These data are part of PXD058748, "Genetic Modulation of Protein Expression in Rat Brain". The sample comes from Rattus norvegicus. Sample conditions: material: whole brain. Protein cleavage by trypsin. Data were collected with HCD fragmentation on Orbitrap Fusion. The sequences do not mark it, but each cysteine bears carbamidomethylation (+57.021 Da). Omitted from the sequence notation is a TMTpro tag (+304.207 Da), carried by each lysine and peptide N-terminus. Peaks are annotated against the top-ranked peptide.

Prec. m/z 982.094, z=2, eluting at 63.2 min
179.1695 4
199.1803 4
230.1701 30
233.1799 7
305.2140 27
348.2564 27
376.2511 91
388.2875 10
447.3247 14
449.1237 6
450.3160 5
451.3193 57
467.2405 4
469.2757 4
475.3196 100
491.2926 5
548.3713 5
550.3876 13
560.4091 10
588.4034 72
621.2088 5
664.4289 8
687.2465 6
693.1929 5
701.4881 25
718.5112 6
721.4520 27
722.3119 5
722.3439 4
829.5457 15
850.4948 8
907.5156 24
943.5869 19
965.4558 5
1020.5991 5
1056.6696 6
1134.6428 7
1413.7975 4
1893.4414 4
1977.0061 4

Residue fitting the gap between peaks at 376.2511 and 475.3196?
gap=99.0685; residue=valine (V); residue mass=99.0684

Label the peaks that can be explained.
{"451.3193": "y_1 +K", "550.3876": "y_2 +V", "664.4289": "y_3 +N", "721.4520": "y_4 +G", "850.4948": "y_5 +E", "907.5156": "y_6 +G", "1020.5991": "y_7 +I", "1134.6428": "y_8 +N", "376.2511": "b_1 +A", "475.3196": "b_2 +V", "588.4034": "b_3 +I", "701.4881": "b_4 +L", "829.5457": "b_5 +Q", "943.5869": "b_6 +N", "1056.6696": "b_7 +I", "1413.7975": "b_11", "348.2564": "a_1", "447.3247": "a_2", "560.4091": "a_3", "469.2757": "int ILQN", "305.2140": "cleaved tag"}

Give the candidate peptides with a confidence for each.
  AVILQNIGEGNVK | confident

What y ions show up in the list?
y1, y2, y3, y4, y5, y6, y7 and y8.

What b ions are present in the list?
b1, b2, b3, b4, b5, b6, b7 and b11.

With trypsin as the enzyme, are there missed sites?
Zero.

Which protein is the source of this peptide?
Hephaestin (Heph, Q920H8), residues 1081 to 1093.